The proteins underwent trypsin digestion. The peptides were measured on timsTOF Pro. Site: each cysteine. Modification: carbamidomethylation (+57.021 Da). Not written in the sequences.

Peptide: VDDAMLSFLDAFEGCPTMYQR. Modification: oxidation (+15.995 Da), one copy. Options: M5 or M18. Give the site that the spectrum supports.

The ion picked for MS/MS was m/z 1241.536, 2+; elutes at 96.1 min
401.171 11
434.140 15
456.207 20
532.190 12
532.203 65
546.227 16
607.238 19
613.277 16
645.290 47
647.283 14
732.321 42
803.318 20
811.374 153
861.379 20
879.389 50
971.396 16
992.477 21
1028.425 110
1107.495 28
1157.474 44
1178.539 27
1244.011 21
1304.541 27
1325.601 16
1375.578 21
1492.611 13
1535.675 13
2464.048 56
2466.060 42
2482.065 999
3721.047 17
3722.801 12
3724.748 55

b5 at 532.203, y6 at 811.374 and y8 at 1028.425: consistent with M18, not with M5. The modification resides on M18; written in full, VDDAMLSFLDAFEGCPTM[Oxidation]YQR.

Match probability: 0.99
Explained peaks:
2482.07: precursor
811.37: y6
1028.43: y8
532.20: b5
879.39: b8
645.29: b6
1157.47: y9
732.32: b7
1107.50: b10
1178.54: b11
1304.54: y10
992.48: b9
1375.58: y11
861.38: b8-H2O
613.28: y4
971.40: y7
1325.60: b12
401.17: b4